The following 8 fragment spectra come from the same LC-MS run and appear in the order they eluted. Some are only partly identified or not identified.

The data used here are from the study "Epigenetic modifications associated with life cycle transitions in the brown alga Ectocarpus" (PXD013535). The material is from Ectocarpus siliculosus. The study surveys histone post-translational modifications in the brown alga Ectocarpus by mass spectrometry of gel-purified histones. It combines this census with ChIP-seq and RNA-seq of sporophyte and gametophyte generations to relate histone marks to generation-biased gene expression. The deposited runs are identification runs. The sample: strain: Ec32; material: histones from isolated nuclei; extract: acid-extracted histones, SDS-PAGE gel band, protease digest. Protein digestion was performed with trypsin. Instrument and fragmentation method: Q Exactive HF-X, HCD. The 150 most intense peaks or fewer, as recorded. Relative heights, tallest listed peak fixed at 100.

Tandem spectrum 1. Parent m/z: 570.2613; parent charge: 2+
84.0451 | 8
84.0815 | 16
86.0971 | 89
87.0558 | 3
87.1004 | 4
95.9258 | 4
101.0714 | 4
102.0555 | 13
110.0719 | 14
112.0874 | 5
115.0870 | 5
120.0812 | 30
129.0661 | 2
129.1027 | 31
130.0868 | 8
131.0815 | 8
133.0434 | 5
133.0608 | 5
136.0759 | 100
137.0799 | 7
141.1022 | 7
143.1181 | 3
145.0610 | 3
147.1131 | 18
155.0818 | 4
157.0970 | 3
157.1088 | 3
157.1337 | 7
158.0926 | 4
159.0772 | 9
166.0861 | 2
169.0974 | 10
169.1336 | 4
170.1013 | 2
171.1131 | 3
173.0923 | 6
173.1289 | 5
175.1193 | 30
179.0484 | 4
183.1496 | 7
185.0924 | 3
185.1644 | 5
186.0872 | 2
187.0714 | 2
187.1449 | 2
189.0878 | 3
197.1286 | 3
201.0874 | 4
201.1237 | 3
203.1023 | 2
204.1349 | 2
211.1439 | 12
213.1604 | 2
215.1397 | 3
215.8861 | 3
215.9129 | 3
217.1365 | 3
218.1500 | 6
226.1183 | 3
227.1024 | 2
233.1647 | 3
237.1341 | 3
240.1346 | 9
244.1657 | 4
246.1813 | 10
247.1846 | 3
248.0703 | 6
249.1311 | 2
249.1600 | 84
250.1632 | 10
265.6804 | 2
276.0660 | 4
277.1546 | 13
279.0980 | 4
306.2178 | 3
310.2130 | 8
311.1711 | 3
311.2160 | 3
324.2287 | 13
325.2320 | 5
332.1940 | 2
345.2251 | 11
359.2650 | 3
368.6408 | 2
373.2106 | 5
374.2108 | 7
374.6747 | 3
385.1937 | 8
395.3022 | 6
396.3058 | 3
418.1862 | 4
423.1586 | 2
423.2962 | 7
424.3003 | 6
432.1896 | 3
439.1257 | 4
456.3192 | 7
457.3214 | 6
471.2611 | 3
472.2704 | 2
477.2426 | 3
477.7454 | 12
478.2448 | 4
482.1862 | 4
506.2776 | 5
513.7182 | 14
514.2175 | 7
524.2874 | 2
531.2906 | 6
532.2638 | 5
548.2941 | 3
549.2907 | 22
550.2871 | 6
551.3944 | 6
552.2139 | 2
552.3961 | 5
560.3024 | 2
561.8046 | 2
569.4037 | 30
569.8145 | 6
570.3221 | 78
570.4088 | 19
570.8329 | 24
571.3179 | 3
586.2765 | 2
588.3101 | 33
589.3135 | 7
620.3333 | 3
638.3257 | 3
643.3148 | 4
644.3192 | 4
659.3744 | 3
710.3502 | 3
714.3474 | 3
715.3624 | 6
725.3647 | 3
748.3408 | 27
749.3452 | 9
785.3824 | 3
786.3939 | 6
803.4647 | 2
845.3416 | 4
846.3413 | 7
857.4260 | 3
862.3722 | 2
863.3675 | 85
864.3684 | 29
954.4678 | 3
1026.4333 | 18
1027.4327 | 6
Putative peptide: IYN(+0.98)C(+57.02)GGEGIR
Match confidence: 0.99
PTMs: deamidation on N3 and carbamidomethylation on C4
Error: +0.3 ppm
Explained intensity: 48%
Protein match: NosD copper-binding protein (Esi_0395_0016, D7G073)
Residues: 186-195
Organism: Ectocarpus siliculosus
Order taken from the database: G6-E7, G8-I9
Fragment ions:
mz,ion
84.0451,Imm-E-H2O
86.0971,Imm-L/I
87.1004,Imm-L/I isotope
102.0555,Imm-E
112.0874,Imm-R-NH3
133.0434,Imm-C(cam)
136.0759,Imm-Y
137.0799,Imm-Y isotope
143.1181,int(GI-CO)
157.1088,y1-H2O+
158.0926,y1-NH3+
159.0772,int(GE-CO)
171.1131,int(GI)
175.1193,y1+
187.0714,int(GE)
248.0703,int(N(+0.98)C(+57.02)-CO)
249.1600,a2+
250.1632,a2+ isotope
276.0660,int(N(+0.98)C(+57.02))
277.1546,b2+
279.0980,int(YN(+0.98))
345.2251,y3+
374.6747,y7++
432.1896,y8++
439.1257,int(YN(+0.98)C(+57.02))
513.7182,y9++
514.2175,y9++ isotope
531.2906,y5+
552.2139,b4+
588.3101,y6+
589.3135,y6+ isotope
748.3408,y7+
749.3452,y7+ isotope
846.3413,y8-NH3+
863.3675,y8+
864.3684,y8+ isotope
1026.4333,y9+
1027.4327,y9+ isotope

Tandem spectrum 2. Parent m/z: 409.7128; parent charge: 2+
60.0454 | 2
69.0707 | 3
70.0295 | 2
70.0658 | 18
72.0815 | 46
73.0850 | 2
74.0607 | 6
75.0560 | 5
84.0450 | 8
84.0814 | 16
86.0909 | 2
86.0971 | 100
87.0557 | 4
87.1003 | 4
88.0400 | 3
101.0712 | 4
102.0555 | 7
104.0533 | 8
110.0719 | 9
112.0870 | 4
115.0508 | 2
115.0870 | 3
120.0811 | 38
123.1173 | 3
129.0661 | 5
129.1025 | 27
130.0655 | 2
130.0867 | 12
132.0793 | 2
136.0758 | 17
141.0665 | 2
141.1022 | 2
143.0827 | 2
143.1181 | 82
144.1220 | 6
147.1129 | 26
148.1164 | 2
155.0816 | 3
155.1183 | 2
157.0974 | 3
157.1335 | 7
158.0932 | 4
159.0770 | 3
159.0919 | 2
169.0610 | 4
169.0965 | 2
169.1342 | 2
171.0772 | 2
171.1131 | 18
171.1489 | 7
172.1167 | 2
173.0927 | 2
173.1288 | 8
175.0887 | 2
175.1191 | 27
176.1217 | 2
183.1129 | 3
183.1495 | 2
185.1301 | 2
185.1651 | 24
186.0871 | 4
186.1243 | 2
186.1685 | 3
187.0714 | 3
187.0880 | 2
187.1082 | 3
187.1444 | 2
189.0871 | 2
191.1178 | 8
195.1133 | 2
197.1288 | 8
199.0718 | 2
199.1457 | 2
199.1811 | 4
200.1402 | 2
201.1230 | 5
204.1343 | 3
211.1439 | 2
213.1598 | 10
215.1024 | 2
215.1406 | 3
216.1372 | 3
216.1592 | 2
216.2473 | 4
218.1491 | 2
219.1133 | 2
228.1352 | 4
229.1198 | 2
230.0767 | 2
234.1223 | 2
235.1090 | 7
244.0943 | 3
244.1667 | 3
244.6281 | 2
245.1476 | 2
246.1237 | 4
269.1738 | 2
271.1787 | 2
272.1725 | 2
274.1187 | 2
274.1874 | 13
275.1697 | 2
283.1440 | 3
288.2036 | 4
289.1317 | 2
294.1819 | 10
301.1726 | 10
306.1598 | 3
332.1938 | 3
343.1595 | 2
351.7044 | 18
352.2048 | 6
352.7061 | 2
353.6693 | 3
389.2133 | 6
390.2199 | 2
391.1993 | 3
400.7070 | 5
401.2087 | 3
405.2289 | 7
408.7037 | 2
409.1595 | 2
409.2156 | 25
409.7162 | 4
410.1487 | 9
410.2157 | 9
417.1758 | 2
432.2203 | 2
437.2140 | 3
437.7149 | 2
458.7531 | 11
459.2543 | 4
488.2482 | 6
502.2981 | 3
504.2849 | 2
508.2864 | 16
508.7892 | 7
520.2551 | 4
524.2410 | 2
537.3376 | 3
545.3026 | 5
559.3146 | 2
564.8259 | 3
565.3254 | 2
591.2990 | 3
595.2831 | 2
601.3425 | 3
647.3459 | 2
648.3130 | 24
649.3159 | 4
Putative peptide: GIGADVMR
Match confidence: 0.75
Other contenders: GIGDGMLR (0.05); something else (0.20)
Another sequence also explains some of the peaks.
Fragment ions, taking the likeliest candidate:
mz,ion
72.0815,Imm-V
73.0850,Imm-V isotope
86.0971,Imm-L/I
87.1003,Imm-L/I isotope
88.0400,Imm-D
104.0533,Imm-M
112.0870,Imm-R-NH3
143.1181,a2+
144.1220,a2+ isotope
158.0932,y1-NH3+
171.1131,b2+
172.1167,b2+ isotope
175.1191,y1+
176.1217,y1+ isotope
200.1402,a3+
228.1352,b3+
244.0943,int(GAD)
289.1317,y2-NH3+
306.1598,y2+
343.1595,int(GADV)
400.7070,precursor-H2O++
401.2087,precursor-H2O++ isotope
405.2289,y3+
409.7162,precursor++
520.2551,y4+
591.2990,y5+
648.3130,y6+
649.3159,y6+ isotope

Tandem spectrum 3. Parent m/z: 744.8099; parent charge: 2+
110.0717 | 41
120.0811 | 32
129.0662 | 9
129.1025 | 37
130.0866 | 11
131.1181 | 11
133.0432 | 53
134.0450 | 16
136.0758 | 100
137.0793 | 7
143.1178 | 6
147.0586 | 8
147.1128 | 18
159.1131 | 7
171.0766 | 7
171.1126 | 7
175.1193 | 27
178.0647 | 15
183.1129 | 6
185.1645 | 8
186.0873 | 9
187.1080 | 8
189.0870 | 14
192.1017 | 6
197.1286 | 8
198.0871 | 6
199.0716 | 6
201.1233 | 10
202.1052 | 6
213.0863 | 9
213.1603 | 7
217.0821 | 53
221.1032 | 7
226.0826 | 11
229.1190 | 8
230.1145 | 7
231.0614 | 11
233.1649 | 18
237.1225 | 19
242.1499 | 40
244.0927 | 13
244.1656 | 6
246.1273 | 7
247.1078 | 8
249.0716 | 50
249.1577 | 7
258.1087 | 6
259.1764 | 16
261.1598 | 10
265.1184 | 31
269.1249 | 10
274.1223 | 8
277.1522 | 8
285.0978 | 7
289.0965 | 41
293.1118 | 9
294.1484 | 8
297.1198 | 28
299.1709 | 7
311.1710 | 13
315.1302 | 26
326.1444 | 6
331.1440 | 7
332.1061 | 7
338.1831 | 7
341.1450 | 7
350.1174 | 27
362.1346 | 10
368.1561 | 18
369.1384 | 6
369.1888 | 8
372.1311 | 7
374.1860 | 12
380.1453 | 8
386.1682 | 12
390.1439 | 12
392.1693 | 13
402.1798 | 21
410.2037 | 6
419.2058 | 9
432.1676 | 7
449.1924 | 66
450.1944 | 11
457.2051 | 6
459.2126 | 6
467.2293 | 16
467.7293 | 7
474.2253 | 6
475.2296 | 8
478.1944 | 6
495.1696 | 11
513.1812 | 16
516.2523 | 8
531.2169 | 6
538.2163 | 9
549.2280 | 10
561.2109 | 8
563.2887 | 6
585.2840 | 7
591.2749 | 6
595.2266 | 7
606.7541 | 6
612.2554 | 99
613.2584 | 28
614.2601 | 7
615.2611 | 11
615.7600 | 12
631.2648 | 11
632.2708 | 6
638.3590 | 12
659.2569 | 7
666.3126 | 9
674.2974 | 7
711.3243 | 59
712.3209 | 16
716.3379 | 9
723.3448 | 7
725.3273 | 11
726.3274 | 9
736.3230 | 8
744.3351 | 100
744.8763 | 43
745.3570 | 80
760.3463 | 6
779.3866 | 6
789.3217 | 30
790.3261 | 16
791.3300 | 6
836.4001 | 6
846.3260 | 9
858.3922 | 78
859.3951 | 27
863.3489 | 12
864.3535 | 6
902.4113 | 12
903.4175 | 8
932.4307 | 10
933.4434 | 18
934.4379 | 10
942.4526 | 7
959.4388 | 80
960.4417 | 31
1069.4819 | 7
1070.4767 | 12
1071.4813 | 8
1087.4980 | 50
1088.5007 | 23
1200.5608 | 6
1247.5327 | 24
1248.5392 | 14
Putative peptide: ENAAYEGGAIYTDD
Match confidence: 0.99
PTMs: none
Error: +0.0 ppm
Explained intensity: 16%
Protein match: Asn/thr-rich large protein family protein (Esi_0024_0055, D8LJ44)
Residues: 326-339
Organism: Ectocarpus siliculosus
Order taken from the database: E1-N2, E6-A9
Fragment ions:
mz,ion
136.0758,Imm-Y
137.0793,Imm-Y isotope
226.0826,b2-H2O+
231.0614,y2-H2O+
244.0927,b2+
249.0716,y2+
297.1198,b3-H2O+
315.1302,b3+
332.1061,y3-H2O+
350.1174,y3+
368.1561,b4-H2O+
369.1384,b4-NH3+
386.1682,b4+
495.1696,y4-H2O+
513.1812,y4+
531.2169,b5-H2O+
549.2280,b5+
736.3230,y7-H2O+
846.3260,b9-NH3+
863.3489,b9+
864.3535,b9+ isotope

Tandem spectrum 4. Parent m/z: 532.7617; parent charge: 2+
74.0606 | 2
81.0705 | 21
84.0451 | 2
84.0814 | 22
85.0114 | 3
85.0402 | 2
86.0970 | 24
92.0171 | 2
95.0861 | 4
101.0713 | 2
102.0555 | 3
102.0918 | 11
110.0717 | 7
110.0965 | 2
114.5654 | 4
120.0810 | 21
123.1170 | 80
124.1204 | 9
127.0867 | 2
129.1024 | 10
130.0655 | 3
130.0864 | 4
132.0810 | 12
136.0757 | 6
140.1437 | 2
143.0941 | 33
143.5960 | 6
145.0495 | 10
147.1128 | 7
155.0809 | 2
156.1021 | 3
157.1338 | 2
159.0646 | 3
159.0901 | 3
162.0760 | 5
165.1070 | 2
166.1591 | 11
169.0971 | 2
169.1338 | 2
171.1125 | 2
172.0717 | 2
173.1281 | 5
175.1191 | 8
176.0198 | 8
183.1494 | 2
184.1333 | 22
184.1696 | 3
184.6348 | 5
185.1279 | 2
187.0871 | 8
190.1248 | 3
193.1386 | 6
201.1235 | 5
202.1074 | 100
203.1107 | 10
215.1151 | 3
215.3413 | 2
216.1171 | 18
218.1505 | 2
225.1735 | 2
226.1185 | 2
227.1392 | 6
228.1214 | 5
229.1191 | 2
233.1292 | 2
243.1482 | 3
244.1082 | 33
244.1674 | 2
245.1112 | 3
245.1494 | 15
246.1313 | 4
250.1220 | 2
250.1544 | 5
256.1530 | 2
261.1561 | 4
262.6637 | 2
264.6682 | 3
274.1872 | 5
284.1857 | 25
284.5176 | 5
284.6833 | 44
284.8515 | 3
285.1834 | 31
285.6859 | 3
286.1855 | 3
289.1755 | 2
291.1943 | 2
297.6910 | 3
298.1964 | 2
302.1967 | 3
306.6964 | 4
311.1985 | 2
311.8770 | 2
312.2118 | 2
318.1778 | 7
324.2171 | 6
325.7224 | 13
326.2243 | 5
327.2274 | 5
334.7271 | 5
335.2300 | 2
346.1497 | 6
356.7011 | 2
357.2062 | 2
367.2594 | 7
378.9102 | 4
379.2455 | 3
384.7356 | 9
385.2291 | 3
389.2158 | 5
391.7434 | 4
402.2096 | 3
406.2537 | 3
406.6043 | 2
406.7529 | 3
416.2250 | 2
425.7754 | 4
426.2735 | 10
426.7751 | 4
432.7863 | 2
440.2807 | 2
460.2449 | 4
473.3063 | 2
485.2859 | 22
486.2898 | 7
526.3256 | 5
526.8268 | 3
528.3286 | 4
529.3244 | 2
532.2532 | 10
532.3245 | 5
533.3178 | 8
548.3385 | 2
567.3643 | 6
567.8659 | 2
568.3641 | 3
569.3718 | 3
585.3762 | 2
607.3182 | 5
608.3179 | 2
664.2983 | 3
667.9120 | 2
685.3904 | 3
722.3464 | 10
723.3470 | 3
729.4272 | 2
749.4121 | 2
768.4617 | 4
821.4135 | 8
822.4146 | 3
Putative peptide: GWVDFAAGGGK
Match confidence: 0.90
PTMs: none
Error: +0.1 ppm
Explained intensity: 16%
Protein match: alkaline phosphatase (Esi_0002_0097, D7FQ12)
Residues: 208-218
Organism: Ectocarpus siliculosus
Order taken from the database: G1-W2
Fragment ions:
mz,ion
84.0814,Imm-K-NH3
120.0810,Imm-F
129.1024,y1-H2O+
130.0864,y1-NH3+
147.1128,y1+
159.0901,Imm-W
216.1171,a2+
244.1082,b2+
245.1112,b2+ isotope
261.1561,y3+
318.1778,y4+
389.2158,y5+
402.2096,y9-H2O++
460.2449,y6+
607.3182,y7+
608.3179,y7+ isotope
722.3464,y8+
723.3470,y8+ isotope
821.4135,y9+
822.4146,y9+ isotope

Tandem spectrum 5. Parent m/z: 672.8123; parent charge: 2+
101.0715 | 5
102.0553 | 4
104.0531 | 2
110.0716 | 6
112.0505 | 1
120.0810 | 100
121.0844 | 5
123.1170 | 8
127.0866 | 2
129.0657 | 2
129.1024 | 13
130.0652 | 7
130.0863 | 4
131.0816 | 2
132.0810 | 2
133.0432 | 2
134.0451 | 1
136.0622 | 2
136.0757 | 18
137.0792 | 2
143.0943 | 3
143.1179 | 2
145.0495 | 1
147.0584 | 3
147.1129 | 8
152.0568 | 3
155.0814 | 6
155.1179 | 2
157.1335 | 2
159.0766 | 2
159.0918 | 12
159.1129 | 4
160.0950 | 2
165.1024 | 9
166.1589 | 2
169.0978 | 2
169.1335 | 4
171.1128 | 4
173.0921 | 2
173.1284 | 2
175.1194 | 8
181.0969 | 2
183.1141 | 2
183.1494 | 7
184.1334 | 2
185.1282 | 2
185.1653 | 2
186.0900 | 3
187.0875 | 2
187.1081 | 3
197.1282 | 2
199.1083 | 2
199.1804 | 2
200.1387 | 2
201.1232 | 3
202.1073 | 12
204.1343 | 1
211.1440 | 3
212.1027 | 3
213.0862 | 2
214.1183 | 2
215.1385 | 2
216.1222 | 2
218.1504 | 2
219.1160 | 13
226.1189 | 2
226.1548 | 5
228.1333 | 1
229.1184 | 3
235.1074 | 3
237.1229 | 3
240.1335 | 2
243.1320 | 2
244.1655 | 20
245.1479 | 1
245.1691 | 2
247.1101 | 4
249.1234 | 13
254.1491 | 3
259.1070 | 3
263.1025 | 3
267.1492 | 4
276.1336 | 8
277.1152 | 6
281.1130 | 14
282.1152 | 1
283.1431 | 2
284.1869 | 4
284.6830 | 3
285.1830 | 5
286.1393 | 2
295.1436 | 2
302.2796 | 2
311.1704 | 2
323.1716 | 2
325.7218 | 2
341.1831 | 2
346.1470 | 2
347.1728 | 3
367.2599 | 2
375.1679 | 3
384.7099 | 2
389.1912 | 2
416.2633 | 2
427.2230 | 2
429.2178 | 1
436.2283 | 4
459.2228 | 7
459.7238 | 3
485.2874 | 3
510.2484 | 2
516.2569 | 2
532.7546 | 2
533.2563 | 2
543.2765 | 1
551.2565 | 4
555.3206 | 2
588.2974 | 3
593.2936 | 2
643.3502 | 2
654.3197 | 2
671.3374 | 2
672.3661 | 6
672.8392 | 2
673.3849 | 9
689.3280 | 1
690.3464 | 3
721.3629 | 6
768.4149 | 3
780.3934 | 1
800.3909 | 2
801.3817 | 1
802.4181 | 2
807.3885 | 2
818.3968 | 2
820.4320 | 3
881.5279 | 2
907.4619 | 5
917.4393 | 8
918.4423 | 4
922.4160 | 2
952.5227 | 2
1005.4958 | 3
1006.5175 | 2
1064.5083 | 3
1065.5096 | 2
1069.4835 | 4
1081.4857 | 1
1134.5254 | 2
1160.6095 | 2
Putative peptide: unassigned

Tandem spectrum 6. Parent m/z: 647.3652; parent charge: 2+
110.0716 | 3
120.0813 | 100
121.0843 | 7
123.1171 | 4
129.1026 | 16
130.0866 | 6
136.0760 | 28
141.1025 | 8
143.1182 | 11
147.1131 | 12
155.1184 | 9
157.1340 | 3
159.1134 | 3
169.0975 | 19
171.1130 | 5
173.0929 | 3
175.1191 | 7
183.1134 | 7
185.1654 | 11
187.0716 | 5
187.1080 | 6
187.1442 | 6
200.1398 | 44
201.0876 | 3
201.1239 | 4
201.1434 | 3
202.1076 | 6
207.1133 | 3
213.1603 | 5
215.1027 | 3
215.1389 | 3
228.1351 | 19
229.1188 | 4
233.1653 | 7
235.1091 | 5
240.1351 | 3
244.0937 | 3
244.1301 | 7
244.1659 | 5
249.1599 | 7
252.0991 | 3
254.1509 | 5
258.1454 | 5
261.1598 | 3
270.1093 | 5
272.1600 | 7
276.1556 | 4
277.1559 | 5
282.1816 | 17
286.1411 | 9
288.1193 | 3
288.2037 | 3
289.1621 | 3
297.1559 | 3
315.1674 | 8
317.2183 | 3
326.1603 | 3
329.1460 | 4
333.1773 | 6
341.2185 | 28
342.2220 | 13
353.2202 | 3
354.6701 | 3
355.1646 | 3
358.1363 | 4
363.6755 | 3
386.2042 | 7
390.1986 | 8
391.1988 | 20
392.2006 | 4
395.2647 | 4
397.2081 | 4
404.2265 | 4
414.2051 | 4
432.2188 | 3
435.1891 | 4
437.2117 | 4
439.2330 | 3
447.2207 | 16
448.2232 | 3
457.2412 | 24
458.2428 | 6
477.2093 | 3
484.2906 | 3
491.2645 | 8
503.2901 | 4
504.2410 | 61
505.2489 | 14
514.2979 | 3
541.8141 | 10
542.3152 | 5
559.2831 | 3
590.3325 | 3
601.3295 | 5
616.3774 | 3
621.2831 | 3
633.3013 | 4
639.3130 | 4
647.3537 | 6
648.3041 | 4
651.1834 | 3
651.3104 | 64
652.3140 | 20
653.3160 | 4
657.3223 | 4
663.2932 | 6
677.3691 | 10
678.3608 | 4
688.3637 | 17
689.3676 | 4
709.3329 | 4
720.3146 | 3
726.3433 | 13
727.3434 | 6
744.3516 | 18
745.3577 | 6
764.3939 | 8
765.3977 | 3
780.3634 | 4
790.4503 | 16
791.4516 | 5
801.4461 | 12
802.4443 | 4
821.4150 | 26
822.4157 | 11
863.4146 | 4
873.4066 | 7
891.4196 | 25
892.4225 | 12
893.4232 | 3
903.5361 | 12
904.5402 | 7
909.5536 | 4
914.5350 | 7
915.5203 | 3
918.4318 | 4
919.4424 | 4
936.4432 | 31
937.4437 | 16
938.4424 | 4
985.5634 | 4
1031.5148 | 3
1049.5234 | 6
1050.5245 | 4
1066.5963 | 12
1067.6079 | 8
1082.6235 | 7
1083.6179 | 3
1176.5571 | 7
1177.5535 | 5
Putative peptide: NLYIISVC(+71.04)GIK
Match confidence: 0.70
Other contenders: something else (0.30)
Fragment ions:
mz,ion
129.1026,y1-H2O+
130.0866,y1-NH3+
136.0760,Imm-Y
147.1131,y1+
200.1398,a2+
201.1434,a2+ isotope
228.1351,b2+
317.2183,y3+
391.1988,b3+
392.2006,b3+ isotope
491.2645,y4+
590.3325,y5+
677.3691,y6+
790.4503,y7+
791.4516,y7+ isotope
903.5361,y8+
904.5402,y8+ isotope
1066.5963,y9+
1067.6079,y9+ isotope

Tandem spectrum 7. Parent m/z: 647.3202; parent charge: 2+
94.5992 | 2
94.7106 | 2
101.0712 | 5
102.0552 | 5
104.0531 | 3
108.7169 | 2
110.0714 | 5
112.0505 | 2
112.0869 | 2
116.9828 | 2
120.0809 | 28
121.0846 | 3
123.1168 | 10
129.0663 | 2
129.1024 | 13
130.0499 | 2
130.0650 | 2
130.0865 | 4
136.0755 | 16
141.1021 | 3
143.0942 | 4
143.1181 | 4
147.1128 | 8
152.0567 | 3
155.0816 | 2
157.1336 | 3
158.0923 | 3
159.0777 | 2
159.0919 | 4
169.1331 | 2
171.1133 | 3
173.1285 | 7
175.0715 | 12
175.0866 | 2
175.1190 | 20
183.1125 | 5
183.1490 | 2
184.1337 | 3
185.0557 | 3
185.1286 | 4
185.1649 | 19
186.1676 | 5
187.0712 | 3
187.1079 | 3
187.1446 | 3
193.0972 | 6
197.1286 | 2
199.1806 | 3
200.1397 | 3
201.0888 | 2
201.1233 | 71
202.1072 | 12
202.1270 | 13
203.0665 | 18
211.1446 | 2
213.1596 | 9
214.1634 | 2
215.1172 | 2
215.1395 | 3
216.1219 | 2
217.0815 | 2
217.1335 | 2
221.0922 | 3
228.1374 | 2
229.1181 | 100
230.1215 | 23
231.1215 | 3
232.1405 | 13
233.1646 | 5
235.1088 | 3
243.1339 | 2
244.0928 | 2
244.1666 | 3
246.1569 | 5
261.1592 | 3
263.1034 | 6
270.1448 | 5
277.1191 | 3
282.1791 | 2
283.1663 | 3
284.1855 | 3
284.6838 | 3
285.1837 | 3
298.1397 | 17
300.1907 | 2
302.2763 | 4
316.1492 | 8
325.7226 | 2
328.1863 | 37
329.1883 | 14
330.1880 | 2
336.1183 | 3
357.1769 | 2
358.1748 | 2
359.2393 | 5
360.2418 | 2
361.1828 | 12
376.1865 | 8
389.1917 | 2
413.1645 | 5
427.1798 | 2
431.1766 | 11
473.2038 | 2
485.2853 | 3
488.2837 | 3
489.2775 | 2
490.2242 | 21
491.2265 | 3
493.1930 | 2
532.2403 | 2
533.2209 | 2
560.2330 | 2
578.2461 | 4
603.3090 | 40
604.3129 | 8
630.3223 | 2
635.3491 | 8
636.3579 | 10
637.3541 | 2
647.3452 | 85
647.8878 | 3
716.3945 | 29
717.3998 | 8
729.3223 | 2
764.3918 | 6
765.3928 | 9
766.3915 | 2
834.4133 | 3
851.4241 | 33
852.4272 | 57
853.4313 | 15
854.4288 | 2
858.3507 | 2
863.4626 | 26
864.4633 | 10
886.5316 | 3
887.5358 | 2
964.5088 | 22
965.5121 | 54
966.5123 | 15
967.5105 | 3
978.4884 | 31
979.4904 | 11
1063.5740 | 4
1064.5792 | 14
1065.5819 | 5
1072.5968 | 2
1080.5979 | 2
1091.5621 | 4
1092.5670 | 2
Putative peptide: DSLDFLSPTE(+14.02)R
Match confidence: 0.85
Other contenders: something else (0.15)
PTMs: methylation on E10
Error: +0.8 ppm
Explained intensity: 23%
Protein match: Vanadium-dependent bromoperoxidase (vBPO, D8LTP5)
Residues: 42-52
Organism: Ectocarpus siliculosus
Order taken from the database: D1-S2, S7-E10
Fragment ions:
mz,ion
112.0869,Imm-R-NH3
120.0809,Imm-F
121.0846,Imm-F isotope
158.0923,y1-NH3+
175.0715,a2+
175.1190,y1+
185.0557,b2-H2O+
203.0665,b2+
298.1397,b3-H2O+
316.1492,b3+
376.1865,int(LDF)
413.1645,b4-H2O+
431.1766,b4+
560.2330,b5-H2O+
578.2461,b5+
603.3090,y5+
604.3129,y5+ isotope
716.3945,y6+
717.3998,y6+ isotope
863.4626,y7+
864.4633,y7+ isotope
978.4884,y8+
979.4904,y8+ isotope

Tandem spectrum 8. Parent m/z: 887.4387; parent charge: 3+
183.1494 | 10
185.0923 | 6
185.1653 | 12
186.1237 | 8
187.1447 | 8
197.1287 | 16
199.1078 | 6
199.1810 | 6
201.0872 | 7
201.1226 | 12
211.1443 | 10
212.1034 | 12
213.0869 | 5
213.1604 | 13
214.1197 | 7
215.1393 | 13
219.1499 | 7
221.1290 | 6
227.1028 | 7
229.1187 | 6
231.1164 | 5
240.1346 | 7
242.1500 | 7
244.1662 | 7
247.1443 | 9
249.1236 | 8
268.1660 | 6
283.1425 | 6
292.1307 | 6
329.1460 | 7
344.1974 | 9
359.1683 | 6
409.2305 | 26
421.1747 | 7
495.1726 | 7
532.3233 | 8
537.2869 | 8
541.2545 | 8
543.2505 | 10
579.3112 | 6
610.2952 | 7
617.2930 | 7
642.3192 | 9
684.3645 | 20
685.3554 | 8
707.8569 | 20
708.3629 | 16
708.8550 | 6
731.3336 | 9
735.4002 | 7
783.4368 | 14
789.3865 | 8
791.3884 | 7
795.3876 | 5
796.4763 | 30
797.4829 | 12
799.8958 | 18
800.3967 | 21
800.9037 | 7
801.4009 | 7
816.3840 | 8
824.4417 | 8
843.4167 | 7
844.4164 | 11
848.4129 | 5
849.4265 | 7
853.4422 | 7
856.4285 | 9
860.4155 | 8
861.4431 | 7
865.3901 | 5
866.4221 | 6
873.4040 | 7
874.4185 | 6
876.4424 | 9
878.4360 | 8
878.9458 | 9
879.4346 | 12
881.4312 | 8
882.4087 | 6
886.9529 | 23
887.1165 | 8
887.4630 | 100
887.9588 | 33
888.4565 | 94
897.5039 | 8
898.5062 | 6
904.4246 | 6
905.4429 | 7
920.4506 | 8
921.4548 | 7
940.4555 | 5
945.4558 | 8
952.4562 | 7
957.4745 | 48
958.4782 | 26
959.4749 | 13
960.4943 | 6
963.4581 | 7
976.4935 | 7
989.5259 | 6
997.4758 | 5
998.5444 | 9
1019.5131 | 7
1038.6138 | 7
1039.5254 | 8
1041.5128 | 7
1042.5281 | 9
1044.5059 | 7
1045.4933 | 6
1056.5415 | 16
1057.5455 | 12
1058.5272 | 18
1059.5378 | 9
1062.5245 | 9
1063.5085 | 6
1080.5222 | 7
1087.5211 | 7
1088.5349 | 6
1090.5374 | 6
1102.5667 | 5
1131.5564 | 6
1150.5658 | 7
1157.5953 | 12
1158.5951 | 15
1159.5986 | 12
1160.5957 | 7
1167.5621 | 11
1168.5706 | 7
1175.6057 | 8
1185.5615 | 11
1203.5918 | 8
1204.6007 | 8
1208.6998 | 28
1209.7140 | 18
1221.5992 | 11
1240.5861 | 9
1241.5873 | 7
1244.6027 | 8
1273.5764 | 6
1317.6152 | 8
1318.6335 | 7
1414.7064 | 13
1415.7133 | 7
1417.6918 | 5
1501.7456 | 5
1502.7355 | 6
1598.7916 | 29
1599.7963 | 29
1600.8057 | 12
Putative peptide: LTFTGDVNDVPSPNFVC(+71.04)VFQPHR
Match confidence: 0.90
PTMs: propionamide on C17
Error: +3.4 ppm
Explained intensity: 32%
Protein match: 6-phosphogluconolactonase (Esi_0386_0016, D8LM58)
Residues: 314-336
Organism: Ectocarpus siliculosus
Order taken from the database: L1-T2, F3-N8, P13-N14, P21-R23
Fragment ions:
mz,ion
187.1447,a2+
197.1287,b2-H2O+
215.1393,b2+
329.1460,int(DVN)
344.1974,b3-H2O+
409.2305,y3+
421.1747,int(FTGD)
537.2869,y4+
617.2930,b6-H2O+
684.3645,y5+
707.8569,y11++
708.3629,y11++ isotope
783.4368,y6+
791.3884,y13-NH3++
799.8958,y13++
800.3967,y13++ isotope
800.9037,y13++ 2nd isotope
801.4009,y13++ 3rd isotope
848.4129,b8+
849.4265,y14++
881.4312,precursor-H2O+++
940.4555,y7-NH3+
957.4745,y7+
958.4782,y7+ isotope
959.4749,y7+ 2nd isotope
963.4581,b9+
1039.5254,y8-NH3+
1044.5059,b10-H2O+
1045.4933,b10-NH3+
1056.5415,y8+
1057.5455,y8+ isotope
1062.5245,b10+
1090.5374,y19-H2O++
1203.5918,y9+
1204.6007,y9+ isotope
1414.7064,y11+
1415.7133,y11+ isotope
1501.7456,y12+
1598.7916,y13+
1599.7963,y13+ isotope
1600.8057,y13+ 2nd isotope